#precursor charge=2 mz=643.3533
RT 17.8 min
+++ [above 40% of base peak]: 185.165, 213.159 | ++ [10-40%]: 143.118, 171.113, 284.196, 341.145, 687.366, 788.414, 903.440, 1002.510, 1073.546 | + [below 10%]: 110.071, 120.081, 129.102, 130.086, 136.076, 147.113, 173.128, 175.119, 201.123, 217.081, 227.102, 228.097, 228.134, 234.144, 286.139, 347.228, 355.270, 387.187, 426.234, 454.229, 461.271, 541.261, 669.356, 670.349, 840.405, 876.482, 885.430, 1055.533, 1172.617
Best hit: IVAVDTPENLSK, 99%
PTMs: none
Chemical formula: C56H96N14O20
Monoisotopic mass: 1284.6925 Da
Precursor error: -0.4 ppm
Share of listed intensity explained: 94%
From protein: ABC transporter-like protein (Cst_c09360, L7VMQ3)
Measured neutral mass: 1284.692 Da
Assignments: y(1)-18 (129.102); y(1)-17 (130.086); int VA-28 (143.118); y(1) (147.113); int VA (171.113); int LS-28 (173.128); a(2) (185.165); int LS (201.123); b(2) (213.159); int DT (217.081); int PE (227.102); int NL (228.134); y(2) (234.144); b(3) (284.196); int AVD (286.139); int PEN (341.145); y(3) (347.228); int AVDT (387.187); int PENL (454.229); y(4) (461.271); int PENLS (541.261); y(6)-18 (669.356); y(6) (687.366); y(7) (788.414); y(8)-18 (885.430); y(8) (903.440); y(9) (1002.510); y(10)-18 (1055.533); y(10) (1073.546); y(11) (1172.617)

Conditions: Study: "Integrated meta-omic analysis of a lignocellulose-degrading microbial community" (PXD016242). Sample details: organism: SEM1b microbial consortium (Ruminiclostridium thermocellum, Coprothermobacter proteolyticus, Methanothermobacter thermautotrophicus and others); material: cells from culture; medium: spruce cellulose medium; time: 13 h. Proteins were cut into peptides with trypsin. Measured on Q Exactive (HCD).